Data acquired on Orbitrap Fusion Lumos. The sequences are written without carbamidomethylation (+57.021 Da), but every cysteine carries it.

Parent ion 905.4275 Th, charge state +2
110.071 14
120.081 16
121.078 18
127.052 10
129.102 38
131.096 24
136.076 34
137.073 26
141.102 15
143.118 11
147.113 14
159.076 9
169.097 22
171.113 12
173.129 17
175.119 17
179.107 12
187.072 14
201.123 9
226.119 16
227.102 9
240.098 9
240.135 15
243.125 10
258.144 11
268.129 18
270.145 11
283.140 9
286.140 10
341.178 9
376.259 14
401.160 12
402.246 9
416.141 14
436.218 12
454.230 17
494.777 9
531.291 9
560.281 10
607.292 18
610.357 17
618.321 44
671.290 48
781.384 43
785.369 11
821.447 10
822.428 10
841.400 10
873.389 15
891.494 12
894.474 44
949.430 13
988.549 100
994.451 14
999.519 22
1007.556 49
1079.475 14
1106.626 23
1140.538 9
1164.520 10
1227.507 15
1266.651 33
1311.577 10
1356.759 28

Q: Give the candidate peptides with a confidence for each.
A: DANDQCVLLYSEVQR
Posterior probability: 0.99

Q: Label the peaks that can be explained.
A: 136.076 [immonium Y] | 159.076 [a2] | 175.119 [y1] | 187.072 [b2] | 402.246 [y3] | 416.141 [b4] | 531.291 [y4] | 618.321 [y5] | 781.384 [y6] | 894.474 [y7] | 1007.556 [y8] | 1106.626 [y9] | 1266.651 [y10]

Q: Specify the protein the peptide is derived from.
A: Kinesin-like protein KIN-14A (KIN14A, Q9LX99), residues 503 to 517.

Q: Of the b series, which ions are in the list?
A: b2 and b4.

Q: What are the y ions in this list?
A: y1, y3, y4, y5, y6, y7, y8, y9 and y10.